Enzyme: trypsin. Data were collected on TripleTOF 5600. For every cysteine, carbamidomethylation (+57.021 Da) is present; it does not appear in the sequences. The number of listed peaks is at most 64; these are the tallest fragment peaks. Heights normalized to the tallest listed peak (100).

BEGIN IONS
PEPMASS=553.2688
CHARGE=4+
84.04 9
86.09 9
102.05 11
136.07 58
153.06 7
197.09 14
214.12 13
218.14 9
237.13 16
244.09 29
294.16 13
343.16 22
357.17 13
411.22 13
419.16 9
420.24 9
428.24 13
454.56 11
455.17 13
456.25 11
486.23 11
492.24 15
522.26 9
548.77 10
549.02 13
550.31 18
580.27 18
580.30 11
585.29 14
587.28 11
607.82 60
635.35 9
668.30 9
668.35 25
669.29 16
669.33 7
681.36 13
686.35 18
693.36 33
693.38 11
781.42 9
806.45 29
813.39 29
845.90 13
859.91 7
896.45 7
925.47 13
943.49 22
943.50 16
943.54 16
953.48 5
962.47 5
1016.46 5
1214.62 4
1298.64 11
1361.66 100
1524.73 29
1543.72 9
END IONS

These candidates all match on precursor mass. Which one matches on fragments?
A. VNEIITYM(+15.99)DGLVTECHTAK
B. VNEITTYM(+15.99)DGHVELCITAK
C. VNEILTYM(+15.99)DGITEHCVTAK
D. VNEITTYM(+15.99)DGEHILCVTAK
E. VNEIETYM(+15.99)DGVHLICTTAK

E. Count the b and y ions that match: 3 for A, 3 for B, 3 for C, 3 for D and 17 for E.

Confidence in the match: confident, 99%
Annotation: 197.09 (b2-NH3); 214.12 (b2); 294.16 (internal-GVH); 343.16 (b3); 420.24 (y4); 454.56 (y12+++); 456.25 (b4); 548.77 (p-H2O++++); 549.02 (p-H2O++++ M+1); 550.31 (y10++); 580.27 (y5); 585.29 (b5); 607.82 (y11++); 686.35 (b6); 693.36 (y6); 806.45 (y7); 813.39 (y14++); 943.50 (y8); 1214.62 (y11); 1361.66 (y12); 1524.73 (y13)